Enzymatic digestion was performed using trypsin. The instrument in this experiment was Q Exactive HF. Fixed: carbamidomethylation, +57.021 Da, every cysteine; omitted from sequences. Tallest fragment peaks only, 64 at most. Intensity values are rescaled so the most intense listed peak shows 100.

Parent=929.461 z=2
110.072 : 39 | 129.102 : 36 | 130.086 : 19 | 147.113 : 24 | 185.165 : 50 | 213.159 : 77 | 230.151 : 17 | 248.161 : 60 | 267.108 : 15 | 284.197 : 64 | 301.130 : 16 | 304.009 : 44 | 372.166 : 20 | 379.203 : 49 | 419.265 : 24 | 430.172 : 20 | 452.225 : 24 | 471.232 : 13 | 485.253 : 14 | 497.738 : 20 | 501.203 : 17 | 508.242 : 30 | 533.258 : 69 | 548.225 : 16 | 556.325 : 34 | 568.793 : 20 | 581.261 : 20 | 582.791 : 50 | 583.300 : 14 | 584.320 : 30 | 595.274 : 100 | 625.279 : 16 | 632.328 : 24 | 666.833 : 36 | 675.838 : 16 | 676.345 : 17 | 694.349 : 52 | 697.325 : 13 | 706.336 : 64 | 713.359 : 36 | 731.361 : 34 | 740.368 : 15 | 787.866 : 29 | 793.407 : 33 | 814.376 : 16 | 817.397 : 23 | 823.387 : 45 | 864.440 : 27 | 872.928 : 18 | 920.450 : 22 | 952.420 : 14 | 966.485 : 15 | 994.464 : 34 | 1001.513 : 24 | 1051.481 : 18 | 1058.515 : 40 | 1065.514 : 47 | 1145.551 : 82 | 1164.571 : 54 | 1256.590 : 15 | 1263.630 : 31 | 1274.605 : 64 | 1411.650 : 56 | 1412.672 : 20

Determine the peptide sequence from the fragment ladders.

The precursor at m/z 929.461, charge 2+, has a neutral mass of 1856.907 Da.

The y-ion series, read from the C-terminus, with a start of 19.018 (water plus a proton):
y1 147.113: +128.095 = K
y2 248.161: +101.048 = T
y3 379.203: +131.042 = M
y4 508.242: +129.039 = E
y5 595.274: +87.032 = S
y6 694.349: +99.075 = V
y7 793.407: +99.058 = V
y8 864.440: +71.033 = A
y9 1001.513: +137.073 = H
y10 1058.515: +57.002 = G
y11 1145.551: +87.036 = S
y12 1274.605: +129.054 = E
y13 1411.650: +137.045 = H
Between the last y ion and the whole peptide (MH+): 446.26 = unidentified residues

b series read N-terminus first; origin at a proton (1.007):
b2 213.159: +212.152 = tentatively L/I + V, order unknown
b3 284.197: +71.038 = A
b5 584.320: +300.123 = tentatively H + Y, or N + W, order unknown
b6 713.359: +129.039 = E
b 994.464: +281.105 = unidentified residues
b 1065.514: +71.050 = A
b 1164.571: +99.057 = V
b 1263.630: +99.059 = V

Across the two ladders, b 284.197 to the complement of y 1411.650: 163.07 = Y

Together the steps give [212.152]AYHESGHAVVSEMTK, with each open stretch written as its mass.

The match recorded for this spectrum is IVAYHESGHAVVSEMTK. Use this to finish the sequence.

Gap 212.152 -> IV (212.152)
Whole peptide: calculated 1856.909 Da, measured 1856.907.

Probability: 0.99
Fragment matches: 110.072 imm. H; 129.102 y1-H2O; 130.086 y1-NH3; 147.113 y1; 185.165 a2; 213.159 b2; 230.151 y2-H2O; 248.161 y2; 267.108 internal-HE; 284.197 b3; 301.130 internal-YH; 372.166 internal-AYH; 379.203 y3; 430.172 internal-YHE; 471.232 internal-VAYH; 497.738 b9^2; 508.242 y4; 533.258 b10^2; 556.325 a5; 582.791 b11^2; 584.320 b5; 595.274 y5; 632.328 b12^2; 666.833 b13-H2O^2; 675.838 b13^2; 676.345 y6-H2O; 694.349 y6; 697.325 y13-H2O^2; 706.336 y13^2; 713.359 b6; 731.361 b14-H2O^2; 740.368 b14^2; 787.866 y14^2; 793.407 y7; 814.376 y15-H2O^2; 823.387 y15^2; 864.440 y8; 872.928 y16^2; 920.450 precursor-H2O^2; 994.464 b9; 1001.513 y9; 1058.515 y10; 1065.514 b10; 1145.551 y11; 1164.571 b11; 1256.590 y12-H2O; 1263.630 b12; 1274.605 y12; 1411.650 y13